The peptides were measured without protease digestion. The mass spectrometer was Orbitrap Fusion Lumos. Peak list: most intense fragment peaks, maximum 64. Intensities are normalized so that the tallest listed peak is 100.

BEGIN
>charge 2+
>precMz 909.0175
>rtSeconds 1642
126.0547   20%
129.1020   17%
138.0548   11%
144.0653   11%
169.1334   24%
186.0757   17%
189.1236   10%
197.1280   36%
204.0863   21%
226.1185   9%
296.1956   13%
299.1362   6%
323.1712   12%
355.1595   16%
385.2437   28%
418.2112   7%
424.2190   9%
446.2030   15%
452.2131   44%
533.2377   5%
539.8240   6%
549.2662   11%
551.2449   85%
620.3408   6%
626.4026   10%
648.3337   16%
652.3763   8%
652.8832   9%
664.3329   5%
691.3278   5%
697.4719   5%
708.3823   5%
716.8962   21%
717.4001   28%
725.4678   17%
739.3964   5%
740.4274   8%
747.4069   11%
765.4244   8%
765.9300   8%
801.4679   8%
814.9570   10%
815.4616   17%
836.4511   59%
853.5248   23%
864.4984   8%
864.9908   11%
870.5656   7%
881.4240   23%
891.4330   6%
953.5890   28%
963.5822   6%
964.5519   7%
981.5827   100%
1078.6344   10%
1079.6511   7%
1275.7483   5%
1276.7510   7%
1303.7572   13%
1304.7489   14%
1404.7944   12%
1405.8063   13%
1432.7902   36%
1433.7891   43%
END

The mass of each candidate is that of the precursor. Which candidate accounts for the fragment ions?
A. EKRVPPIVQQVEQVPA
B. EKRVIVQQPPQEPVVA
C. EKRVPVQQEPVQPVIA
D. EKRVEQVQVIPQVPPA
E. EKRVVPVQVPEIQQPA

Select B (EKRVIVQQPPQEPVVA). Totals of matched b and y ions: 1 for A, 17 for B, 1 for C, 1 for D and 1 for E.

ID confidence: 98%
Marked peaks: 189.12 = y2, 296.20 = PVV internal, 323.17 = QPP internal, 355.16 = PQE internal, 385.24 = y4, 452.21 = PPQE internal, 539.82 = b9^2+, 549.27 = PPQEP internal, 626.40 = b5, 648.33 = PPQEPV internal, 652.38 = b11^2+, 652.88 = b11^2+ isotope, 697.47 = a6, 708.38 = b12-17^2+, 716.90 = b12^2+, 717.40 = b12^2+ isotope, 725.47 = b6, 739.40 = y7, 765.42 = b13^2+, 765.93 = b13^2+ isotope, 814.96 = b14^2+, 815.46 = b14^2+ isotope, 836.45 = y8, 853.52 = b7, 864.50 = b15^2+, 953.59 = a8, 963.58 = b8-18, 964.55 = b8-17, 981.58 = b8, 1078.63 = b9, 1275.75 = a11, 1276.75 = a11 isotope, 1303.76 = b11, 1404.79 = a12, 1405.81 = a12 isotope, 1432.79 = b12, 1433.79 = b12 isotope